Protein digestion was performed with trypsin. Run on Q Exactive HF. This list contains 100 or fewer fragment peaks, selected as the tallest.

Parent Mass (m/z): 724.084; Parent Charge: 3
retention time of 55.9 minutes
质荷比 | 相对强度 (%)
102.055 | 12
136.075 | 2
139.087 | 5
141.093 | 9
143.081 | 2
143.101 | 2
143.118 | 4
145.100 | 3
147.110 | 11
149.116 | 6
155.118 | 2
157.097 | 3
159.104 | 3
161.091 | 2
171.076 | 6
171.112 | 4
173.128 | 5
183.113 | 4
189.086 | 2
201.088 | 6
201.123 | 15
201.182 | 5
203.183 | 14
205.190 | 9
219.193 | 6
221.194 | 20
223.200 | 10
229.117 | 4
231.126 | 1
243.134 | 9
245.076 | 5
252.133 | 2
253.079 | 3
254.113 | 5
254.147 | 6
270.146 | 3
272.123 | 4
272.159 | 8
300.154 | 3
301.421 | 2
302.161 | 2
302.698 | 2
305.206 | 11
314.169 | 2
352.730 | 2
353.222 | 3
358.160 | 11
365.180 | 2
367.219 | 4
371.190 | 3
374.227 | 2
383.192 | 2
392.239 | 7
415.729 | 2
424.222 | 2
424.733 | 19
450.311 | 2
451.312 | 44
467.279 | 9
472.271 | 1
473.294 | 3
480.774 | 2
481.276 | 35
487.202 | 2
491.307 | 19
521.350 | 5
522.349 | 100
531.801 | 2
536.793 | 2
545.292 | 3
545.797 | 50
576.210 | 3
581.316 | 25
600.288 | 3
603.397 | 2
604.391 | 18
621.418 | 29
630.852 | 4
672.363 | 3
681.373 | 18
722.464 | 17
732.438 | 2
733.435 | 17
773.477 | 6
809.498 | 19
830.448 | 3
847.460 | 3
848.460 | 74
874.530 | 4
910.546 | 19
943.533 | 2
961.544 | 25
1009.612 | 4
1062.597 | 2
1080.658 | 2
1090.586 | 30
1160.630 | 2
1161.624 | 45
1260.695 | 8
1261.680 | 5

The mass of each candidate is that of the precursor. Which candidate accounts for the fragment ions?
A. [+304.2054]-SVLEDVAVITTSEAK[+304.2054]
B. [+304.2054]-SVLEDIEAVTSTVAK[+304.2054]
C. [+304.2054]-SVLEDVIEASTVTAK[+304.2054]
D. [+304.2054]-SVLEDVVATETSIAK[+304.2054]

[+304.2054]-SVLEDIEAVTSTVAK[+304.2054], listed as B. Matched b and y ions: 7 for A, 17 for B, 10 for C and 8 for D.

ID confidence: high
Identified fragments:
451.312 → y1
522.349 → y2
621.418 → y3
722.464 → y4
809.498 → y5
910.546 → y6
1009.612 → y7
1080.658 → y8
392.239 → b1
491.307 → b2
604.391 → b3
733.435 → b4
848.460 → b5
961.544 → b6
1090.586 → b7
1161.624 → b8
1260.695 → b9
302.698 → y3-NH3²⁺
352.730 → y4-H2O²⁺
353.222 → y4-NH3²⁺
473.294 → b2-H2O
830.448 → b5-H2O
943.533 → b6-H2O
1062.597 → a7
143.118 → int AV-CO
161.091 → int TS-CO
171.076 → int TS-H2O
171.112 → int AV
173.128 → int VT-CO
183.113 → int VT-H2O
189.086 → int TS
201.123 → int VT
229.117 → int DI
243.134 → int LE
245.076 → int ED
254.147 → int AVT-H2O
272.159 → int AVT
300.154 → int EAV
314.169 → int IEA
358.160 → int LED
487.202 → int EDIE
102.055 → E immonium